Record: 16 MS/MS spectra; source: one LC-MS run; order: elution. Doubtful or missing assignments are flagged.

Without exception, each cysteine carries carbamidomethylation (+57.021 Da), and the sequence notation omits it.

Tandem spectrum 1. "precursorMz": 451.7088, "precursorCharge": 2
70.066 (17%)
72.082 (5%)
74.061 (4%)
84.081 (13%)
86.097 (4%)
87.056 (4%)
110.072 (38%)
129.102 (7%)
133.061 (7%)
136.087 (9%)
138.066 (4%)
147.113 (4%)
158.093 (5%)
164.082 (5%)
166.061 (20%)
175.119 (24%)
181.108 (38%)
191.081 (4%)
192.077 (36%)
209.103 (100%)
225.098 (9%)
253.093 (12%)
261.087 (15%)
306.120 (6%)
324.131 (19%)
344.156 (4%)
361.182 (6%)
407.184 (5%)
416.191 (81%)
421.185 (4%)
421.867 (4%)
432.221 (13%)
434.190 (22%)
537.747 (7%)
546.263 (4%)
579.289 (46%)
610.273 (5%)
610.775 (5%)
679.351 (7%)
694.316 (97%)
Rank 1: AHDGFAER - probable
Neutral mass: 901.403 Da
Matched peaks:
imm. H: 110.072
y1-17: 158.093
y1: 175.119
a2: 181.108
b4^2+: 191.081
b2: 209.103
internal-HD-28: 225.098
internal-HD: 253.093
b3-18: 306.120
b3: 324.131
y7-18^2+: 407.184
y7^2+: 416.191
y5: 579.289
y6: 694.316

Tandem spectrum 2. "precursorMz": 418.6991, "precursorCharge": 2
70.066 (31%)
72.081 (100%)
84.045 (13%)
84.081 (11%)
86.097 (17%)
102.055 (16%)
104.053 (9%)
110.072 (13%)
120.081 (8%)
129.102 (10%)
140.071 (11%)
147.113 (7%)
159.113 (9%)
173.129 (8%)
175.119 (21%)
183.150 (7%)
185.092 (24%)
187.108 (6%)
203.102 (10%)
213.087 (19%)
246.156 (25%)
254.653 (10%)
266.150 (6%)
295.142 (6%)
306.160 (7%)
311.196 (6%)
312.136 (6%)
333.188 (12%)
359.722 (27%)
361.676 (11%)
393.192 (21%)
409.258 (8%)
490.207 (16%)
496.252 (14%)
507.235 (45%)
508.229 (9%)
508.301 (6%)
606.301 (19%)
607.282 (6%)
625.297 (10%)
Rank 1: ETVNSMR - probable
Neutral mass: 835.384 Da
Matched peaks:
imm. V: 72.081
imm. E-18: 84.045
a1: 102.055
imm. M: 104.053
y1: 175.119
a2: 203.102
b2-18: 213.087
y5-17^2+: 295.142
y2: 306.160
y3: 393.192
y4-17: 490.207
y4: 507.235
y5: 606.301

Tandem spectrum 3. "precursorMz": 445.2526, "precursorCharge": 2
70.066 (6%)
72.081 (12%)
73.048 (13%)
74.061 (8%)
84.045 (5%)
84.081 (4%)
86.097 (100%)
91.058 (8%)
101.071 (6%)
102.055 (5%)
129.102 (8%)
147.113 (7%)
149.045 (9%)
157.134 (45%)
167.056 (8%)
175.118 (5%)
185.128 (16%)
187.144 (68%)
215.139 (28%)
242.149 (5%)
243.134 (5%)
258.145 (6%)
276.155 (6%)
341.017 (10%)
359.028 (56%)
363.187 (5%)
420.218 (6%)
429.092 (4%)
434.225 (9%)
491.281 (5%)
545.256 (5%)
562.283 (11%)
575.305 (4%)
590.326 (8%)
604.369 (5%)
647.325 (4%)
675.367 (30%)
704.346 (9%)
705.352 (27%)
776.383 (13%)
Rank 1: unassigned
Neutral mass: 888.491 Da

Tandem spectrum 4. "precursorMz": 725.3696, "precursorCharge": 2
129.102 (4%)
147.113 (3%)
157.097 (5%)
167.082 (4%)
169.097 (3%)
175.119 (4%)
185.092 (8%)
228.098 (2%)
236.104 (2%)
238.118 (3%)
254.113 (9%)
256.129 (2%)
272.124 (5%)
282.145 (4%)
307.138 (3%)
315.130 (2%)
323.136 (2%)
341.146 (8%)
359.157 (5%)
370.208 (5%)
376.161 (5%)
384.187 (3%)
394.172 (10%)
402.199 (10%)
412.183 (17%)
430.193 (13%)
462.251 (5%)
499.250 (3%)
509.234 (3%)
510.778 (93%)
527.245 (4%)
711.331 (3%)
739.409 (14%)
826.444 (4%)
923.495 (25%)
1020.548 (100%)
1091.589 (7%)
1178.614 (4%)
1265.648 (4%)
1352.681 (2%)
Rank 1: none found
Neutral mass: 1448.725 Da

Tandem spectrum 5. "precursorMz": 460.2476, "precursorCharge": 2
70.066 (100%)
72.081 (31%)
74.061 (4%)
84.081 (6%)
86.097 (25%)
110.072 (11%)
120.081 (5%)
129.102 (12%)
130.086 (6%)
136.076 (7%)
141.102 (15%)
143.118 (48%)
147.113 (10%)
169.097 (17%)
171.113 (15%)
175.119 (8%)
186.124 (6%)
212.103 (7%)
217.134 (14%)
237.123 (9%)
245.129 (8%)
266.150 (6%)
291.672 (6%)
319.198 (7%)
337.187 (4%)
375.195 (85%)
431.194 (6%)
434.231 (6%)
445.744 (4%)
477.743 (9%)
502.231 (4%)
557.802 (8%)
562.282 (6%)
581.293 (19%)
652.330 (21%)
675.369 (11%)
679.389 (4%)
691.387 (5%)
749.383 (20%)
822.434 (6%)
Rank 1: AVPAFDATK - probable
Neutral mass: 918.481 Da
Matched peaks:
imm. P: 70.066
imm. V: 72.081
imm. T: 74.061
imm. K-17: 84.081
imm. F: 120.081
y1-18: 129.102
y1-17: 130.086
internal-PA-28: 141.102
a2: 143.118
y1: 147.113
internal-PA: 169.097
b2: 171.113
y3: 319.198
y7^2+: 375.195
internal-PAFD: 431.194
internal-PAFDA: 502.231
y5: 581.293
y6: 652.330
y7: 749.383

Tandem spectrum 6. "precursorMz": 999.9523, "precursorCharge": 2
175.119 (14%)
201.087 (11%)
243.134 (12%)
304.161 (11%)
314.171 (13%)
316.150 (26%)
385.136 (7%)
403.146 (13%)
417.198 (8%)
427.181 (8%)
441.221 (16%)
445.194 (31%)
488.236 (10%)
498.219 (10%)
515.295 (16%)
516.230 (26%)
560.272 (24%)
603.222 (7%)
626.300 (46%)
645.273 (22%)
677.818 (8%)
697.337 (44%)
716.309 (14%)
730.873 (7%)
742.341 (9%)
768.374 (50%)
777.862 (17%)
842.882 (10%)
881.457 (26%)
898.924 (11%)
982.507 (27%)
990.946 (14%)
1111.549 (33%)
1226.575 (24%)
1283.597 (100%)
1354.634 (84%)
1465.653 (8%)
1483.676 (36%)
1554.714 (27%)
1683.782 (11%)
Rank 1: unassigned
Neutral mass: 1997.890 Da

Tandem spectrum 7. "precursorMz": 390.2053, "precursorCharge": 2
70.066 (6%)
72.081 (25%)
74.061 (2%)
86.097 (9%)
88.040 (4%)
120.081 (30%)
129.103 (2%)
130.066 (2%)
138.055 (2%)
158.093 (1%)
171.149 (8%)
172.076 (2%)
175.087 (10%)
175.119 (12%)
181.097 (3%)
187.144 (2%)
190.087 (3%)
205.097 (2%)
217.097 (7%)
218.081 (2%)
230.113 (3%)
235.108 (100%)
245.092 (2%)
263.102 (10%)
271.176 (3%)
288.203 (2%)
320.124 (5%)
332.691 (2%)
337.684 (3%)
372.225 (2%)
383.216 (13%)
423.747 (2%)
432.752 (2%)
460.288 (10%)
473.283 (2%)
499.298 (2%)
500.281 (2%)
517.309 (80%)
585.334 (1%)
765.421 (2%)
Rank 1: DFGATLR - probable
Neutral mass: 778.396 Da
Matched peaks:
imm. T: 74.061
imm. L/I: 86.097
a1: 88.040
imm. F: 120.081
y1-17: 158.093
y1: 175.119
internal-FG: 205.097
internal-GAT: 230.113
a2: 235.108
b2-18: 245.092
b2: 263.102
y2-17: 271.176
y2: 288.203
b3: 320.124
y6^2+: 332.691
y3-17: 372.225
y4: 460.288
y5-18: 499.298
y5-17: 500.281
y5: 517.309

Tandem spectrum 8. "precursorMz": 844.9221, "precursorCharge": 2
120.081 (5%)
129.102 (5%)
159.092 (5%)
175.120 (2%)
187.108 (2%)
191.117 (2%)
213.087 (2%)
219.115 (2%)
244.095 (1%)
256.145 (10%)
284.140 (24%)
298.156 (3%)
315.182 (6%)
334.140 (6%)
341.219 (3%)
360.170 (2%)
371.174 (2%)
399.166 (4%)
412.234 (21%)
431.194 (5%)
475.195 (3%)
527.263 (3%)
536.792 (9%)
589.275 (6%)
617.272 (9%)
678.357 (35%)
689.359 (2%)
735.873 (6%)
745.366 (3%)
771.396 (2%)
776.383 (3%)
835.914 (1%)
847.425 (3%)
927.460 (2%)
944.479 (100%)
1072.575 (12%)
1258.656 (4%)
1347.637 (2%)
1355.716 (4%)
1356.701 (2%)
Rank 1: unassigned
Neutral mass: 1687.830 Da

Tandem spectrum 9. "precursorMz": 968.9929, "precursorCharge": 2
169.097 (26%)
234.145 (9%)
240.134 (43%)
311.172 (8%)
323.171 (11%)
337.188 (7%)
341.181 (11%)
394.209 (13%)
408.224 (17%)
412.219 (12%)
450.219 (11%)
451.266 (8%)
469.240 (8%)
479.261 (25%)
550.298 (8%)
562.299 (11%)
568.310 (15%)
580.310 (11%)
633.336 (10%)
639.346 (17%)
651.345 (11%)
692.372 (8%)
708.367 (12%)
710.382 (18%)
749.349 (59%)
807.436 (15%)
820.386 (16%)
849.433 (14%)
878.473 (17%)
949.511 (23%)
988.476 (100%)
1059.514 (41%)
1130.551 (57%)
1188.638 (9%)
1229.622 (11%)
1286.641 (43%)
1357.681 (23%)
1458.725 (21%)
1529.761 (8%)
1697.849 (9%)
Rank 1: no confident match
Neutral mass: 1935.971 Da

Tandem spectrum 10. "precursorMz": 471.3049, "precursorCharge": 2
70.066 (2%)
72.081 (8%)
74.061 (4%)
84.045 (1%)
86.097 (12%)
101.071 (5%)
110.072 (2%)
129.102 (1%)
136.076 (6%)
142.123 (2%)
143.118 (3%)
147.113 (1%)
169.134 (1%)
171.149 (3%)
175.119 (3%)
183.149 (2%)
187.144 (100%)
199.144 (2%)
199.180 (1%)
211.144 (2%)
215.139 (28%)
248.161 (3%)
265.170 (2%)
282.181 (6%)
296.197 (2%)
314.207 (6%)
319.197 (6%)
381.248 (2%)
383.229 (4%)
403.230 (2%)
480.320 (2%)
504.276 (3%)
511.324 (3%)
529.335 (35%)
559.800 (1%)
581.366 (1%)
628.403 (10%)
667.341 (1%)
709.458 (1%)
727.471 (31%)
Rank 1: none found
Neutral mass: 940.595 Da

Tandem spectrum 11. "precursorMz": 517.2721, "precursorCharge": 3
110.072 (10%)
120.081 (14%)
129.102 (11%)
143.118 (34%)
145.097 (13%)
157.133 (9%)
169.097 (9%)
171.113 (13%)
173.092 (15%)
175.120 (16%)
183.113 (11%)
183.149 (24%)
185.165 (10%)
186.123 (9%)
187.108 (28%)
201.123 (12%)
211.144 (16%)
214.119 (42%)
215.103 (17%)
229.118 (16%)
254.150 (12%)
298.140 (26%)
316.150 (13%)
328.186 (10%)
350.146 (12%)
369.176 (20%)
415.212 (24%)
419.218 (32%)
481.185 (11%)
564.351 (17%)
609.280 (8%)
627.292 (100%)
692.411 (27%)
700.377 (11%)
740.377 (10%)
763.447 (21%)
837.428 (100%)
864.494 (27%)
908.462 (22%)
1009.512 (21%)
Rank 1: none found
Neutral mass: 1548.794 Da

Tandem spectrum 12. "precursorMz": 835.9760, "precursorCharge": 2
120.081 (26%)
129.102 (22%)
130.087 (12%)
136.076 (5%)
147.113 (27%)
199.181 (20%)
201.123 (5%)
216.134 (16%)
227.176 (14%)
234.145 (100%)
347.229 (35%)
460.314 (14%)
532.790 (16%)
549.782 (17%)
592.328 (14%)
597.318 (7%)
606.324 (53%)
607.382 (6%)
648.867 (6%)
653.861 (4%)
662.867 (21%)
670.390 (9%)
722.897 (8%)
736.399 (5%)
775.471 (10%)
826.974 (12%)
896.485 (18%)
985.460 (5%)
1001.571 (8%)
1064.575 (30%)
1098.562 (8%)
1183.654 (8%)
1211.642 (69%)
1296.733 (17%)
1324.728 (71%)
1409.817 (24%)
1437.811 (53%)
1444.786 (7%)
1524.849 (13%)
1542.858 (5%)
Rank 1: no confident match
Neutral mass: 1669.937 Da

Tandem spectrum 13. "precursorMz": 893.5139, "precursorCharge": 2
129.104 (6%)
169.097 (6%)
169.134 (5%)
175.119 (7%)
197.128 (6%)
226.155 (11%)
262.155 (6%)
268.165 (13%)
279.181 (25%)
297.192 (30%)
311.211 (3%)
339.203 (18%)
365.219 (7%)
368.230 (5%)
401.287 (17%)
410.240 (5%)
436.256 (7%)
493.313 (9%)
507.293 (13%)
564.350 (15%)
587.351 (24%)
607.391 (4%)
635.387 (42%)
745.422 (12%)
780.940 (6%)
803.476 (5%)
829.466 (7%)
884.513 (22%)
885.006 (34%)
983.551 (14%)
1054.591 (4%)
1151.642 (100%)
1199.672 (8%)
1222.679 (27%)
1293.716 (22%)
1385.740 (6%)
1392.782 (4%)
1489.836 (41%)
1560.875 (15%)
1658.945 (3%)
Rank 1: no reliable match
Neutral mass: 1785.013 Da

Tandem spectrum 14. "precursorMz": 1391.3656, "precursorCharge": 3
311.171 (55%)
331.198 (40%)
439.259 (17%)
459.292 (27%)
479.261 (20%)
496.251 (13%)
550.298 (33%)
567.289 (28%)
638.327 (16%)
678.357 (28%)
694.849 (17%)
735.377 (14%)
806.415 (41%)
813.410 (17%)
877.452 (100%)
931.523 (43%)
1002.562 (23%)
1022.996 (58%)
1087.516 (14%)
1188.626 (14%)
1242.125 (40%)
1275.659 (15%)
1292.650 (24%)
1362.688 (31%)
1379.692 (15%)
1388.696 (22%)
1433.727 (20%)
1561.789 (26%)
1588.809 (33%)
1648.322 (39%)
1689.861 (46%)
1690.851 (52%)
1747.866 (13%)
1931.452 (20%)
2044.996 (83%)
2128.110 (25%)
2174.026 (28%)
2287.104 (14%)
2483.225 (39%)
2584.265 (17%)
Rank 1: not identified
Neutral mass: 4171.075 Da

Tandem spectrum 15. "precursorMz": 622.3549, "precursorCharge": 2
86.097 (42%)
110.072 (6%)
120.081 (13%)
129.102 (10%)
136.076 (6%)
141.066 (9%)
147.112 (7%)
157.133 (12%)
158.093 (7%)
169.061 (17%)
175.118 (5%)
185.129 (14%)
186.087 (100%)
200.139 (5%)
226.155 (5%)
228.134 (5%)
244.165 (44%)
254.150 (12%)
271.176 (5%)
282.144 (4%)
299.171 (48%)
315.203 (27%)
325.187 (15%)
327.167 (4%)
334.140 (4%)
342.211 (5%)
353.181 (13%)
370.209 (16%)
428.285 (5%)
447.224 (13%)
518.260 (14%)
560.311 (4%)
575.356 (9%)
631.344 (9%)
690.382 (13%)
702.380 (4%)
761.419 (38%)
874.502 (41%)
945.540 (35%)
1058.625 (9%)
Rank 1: none found
Neutral mass: 1242.695 Da

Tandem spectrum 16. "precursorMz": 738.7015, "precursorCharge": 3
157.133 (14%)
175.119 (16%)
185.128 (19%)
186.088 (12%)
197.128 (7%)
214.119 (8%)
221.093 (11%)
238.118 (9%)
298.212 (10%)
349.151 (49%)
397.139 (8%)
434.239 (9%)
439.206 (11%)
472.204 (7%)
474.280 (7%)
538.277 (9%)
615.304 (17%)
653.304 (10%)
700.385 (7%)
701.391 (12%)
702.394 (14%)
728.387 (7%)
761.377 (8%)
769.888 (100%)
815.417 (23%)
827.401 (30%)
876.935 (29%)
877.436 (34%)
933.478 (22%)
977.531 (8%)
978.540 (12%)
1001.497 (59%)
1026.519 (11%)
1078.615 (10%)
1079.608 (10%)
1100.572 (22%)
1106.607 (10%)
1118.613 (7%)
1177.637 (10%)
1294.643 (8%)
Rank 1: no confident match
Neutral mass: 2213.083 Da

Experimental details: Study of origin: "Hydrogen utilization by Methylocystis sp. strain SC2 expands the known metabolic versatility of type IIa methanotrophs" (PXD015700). Derived from Methylocystis hydrogenophila. The sample: strain: SC2; material: cells. The protein sample was treated with trypsin for digestion. The instrument in this experiment was Q Exactive.